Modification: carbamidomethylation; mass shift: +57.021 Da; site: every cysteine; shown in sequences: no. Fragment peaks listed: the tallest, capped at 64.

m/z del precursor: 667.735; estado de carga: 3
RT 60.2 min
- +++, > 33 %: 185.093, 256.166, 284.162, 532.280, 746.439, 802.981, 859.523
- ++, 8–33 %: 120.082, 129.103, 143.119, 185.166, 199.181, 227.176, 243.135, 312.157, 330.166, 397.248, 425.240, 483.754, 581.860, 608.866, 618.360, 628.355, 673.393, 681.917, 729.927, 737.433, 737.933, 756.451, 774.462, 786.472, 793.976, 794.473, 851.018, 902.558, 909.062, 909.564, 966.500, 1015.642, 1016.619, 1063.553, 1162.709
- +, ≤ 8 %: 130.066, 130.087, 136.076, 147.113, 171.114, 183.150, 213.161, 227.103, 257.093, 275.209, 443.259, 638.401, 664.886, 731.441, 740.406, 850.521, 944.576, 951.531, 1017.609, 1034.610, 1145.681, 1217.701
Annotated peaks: 147.11 [y1 +K]; 275.21 [y2 +K]; 618.36 [y5 +SQQ]; 774.46 [y6 +R]; 902.56 [y7 +K]; 1015.64 [y8 +L]; 1162.71 [y9 +F]; 581.86 [y9++]; 638.40 [y10++ +I]; 681.92 [y11++ +S]; 746.44 [y12++ +E]; 802.98 [y13++ +L]; 859.52 [y14++ +I]; 909.06 [y15++ +V]; 944.58 [y16++ +A]; 185.09 [b2 +(ac)-AA]; 284.16 [b3 +V]; 397.25 [b4 +I]; 129.10 [y1-H2O]; 130.09 [y1-NH3]; 756.45 [y6-H2O]; 1145.68 [y9-NH3]; 737.43 [y12-H2O++]; 793.98 [y13-H2O++]; 794.47 [y13-NH3++]; 850.52 [y14-H2O++]; 851.02 [y14-NH3++]; 256.17 [a3]; 143.12 [int AV-CO]; 171.11 [int AV]; 185.17 [int VI-CO]; 199.18 [int IL-CO]; 213.16 [int VI]; 227.18 [int IL]; 243.14 [int LE]; 312.16 [int LES-H2O]; 330.17 [int LES]; 120.08 [imm F]; 737.93 [y12-H2O++ isotope]; 909.56 [y15++ isotope]
Likeliest peptide: (ac)-AAVILESIFLKRSQQKK (very high)
PTMs: acetylation on the N-terminus | Bonds covered: 14 of 16 | Taxon: Homo sapiens | Order taken from the database: S13-Q15

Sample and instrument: The sample was prepared from Homo sapiens. The peptides result from digestion with trypsin. Fragmentation | HCD.